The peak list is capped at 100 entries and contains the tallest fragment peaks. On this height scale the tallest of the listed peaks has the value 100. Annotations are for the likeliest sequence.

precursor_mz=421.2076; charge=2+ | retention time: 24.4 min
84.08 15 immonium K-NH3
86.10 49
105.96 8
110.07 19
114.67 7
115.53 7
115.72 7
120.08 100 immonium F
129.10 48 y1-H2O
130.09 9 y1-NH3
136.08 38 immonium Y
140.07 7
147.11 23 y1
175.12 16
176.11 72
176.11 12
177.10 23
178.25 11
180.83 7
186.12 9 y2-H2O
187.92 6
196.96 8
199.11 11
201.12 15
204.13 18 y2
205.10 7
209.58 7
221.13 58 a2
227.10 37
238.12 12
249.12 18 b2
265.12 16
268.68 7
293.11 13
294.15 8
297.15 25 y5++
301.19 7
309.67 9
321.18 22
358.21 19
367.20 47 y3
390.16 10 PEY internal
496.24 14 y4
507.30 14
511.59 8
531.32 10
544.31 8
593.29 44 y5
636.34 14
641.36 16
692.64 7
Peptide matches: {"FTPEYGK": "99%"}
Monoisotopic mass: 840.4018 Da
Share of listed intensity explained: 47%
Cleavages seen: 5 of 6
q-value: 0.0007
Neutral mass: 840.401 Da

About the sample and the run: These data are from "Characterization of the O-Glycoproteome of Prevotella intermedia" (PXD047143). Sample origin: Prevotella intermedia ATCC 25611 = DSM 20706. Experimental condition: strain: ATCC 25611. Cleaved with trypsin. Which instrument? Orbitrap Fusion Lumos.